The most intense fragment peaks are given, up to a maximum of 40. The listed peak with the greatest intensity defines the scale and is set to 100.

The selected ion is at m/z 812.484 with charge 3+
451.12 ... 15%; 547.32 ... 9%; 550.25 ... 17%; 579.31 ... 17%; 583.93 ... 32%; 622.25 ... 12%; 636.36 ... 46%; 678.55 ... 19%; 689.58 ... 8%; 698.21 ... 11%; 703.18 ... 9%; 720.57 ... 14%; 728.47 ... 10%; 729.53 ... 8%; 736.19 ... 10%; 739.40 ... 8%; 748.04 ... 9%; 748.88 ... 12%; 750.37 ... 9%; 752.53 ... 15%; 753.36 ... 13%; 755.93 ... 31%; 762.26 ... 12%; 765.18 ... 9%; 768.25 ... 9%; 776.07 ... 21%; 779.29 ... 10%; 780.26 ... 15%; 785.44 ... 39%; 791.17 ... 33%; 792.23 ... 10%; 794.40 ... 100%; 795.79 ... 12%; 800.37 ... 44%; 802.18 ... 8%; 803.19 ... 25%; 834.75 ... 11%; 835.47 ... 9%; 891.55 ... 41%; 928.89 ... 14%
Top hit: [+304.2071]-EIVLTQSPAITAASLGQK[+304.2071] (low, 60%)
Observed mass: 2434.430 Da
Annotation: 636.36: y3; 800.37: b13++; 891.55: b15-H2O++; 755.93: b12-H2O++; 579.31: y2; 451.12: y1; 720.57: b11-H2O++; 928.89: b16++; 622.25: b9++; 765.18: b12++; 547.32: b2

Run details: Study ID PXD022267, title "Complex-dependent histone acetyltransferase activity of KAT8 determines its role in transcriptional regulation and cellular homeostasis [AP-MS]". Sample: Homo sapiens. Digestion: trypsin. Tandem mass spectra were obtained on Orbitrap Fusion Lumos by means of CID fragmentation. Low-resolution MS/MS; allow 0.5 m/z on fragment masses.